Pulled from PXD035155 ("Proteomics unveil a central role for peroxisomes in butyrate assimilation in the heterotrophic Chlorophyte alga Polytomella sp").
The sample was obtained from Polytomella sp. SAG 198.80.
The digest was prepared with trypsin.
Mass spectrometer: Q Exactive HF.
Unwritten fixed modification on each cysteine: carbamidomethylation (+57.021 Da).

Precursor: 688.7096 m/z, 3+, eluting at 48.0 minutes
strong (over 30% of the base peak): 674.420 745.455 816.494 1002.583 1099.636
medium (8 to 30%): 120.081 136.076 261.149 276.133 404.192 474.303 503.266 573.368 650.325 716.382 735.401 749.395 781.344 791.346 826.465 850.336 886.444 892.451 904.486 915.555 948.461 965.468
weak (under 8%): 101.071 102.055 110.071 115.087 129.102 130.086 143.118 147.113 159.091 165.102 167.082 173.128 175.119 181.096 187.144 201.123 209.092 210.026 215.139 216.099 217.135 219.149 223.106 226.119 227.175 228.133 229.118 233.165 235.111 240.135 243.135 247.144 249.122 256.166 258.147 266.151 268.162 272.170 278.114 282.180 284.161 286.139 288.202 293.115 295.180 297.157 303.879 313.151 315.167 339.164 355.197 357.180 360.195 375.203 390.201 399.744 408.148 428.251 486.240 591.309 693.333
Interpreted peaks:
  101.071 imm. Q
  102.055 imm. E
  120.081 imm. F
  173.128 int(TV-CO)
  175.119 y1
  201.123 int(TV)
  219.149 int(VF-CO)
  228.133 int(QV)
  247.144 int(VF)
  266.151 int(PSV-H2O)
  276.133 b2
  284.161 int(PSV)
  288.202 y2
  355.197 int(PSVA)
  375.203 int(QVF)
  399.744 y8-H2O 2+
  404.192 b3
  474.303 y4
  486.240 b4-NH3
  503.266 b4
  573.368 y5
  650.325 b5
  674.420 y6
  745.455 y7
  749.395 b6
  816.494 y8
  915.555 y9
  965.468 b8
  1002.583 y10
  1099.636 y11
Possible peptides:
#1 FQQVFVSEPSVAATVSVLR (confidence 0.99)
Precursor mass error: +0.9 ppm
Explained intensity: 68%
Backbone bonds with an ion: 15 of 18
Protein match: Clp R domain-containing protein (PPAR00522_LOCUS20450, A0A7S0YRK3)
Protein positions: 441-459
Precursor neutral mass: 2063.107 Da
Residues the ladder does not order: F1-Q2, S7-E8, S16-V17